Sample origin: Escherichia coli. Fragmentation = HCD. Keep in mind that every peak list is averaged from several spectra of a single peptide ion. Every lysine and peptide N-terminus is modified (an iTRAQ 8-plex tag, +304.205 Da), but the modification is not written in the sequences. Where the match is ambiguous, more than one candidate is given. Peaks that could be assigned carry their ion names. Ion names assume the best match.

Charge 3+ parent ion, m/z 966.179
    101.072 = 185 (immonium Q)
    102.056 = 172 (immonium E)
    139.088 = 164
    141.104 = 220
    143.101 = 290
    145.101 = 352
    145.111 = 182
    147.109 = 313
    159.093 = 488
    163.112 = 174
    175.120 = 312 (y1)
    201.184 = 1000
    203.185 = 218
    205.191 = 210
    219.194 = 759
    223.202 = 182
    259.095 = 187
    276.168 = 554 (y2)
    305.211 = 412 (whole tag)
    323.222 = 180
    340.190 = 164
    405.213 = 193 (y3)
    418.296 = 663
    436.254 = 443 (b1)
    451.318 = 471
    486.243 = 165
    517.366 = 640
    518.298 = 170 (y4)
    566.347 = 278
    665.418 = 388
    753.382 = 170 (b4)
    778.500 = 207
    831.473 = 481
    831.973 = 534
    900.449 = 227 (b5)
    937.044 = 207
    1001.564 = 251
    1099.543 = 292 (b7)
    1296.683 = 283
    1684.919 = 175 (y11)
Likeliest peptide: MTESFAQLFEESLKEIETR (99%)
Mods: only the fixed ones | Formula: C114[13C]14H206N30[15N]2O41S | Calculated monoisotopic mass: 2895.5149 Da | Backbone bonds with an ion: 9 of 18 | Organism: Escherichia coli